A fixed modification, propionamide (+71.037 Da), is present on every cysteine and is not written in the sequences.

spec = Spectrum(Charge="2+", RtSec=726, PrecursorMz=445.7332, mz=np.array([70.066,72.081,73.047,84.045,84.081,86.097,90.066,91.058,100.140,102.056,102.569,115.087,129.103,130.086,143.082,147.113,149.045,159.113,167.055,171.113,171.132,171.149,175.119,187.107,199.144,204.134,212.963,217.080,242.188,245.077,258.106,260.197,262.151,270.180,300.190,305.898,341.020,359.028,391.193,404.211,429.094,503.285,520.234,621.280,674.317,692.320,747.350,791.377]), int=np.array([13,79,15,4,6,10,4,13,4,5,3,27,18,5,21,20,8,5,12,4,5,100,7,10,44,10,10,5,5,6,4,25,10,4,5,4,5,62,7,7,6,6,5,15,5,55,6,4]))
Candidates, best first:
- VVATEESR - 0.99
Modifications: none; Chemical formula: C36H63N11O15; Monoisotopic mass: 889.4505 Da; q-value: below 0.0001; From protein: Phosphomevalonate kinase (PMVK, Q2KIU2); Precursor neutral mass: 889.452 Da; Stretches of unproven order: none
Ions assigned:
imm. V	72.08
imm. E-H2O	84.05
imm. E	102.06
internal VA	171.11
a2	171.15
y1	175.12
b2	199.14
internal ES	217.08
a3	242.19
y2	262.15
b3	270.18
y3	391.19
y4	520.23
y5	621.28
y6-H2O	674.32
y6	692.32
Probably mixed in: AADEVAEGK, charge 2, m/z 445.22; its peaks: b2 143.08, y1 147.11, y2 204.13, b3 258.11, y4 404.21, y5 503.29, y7 747.35

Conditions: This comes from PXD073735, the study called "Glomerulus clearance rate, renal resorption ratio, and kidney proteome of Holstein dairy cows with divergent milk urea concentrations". Derived from Bos taurus. Proteins were subjected to digestion with trypsin. Spectrometer: Q Exactive HF.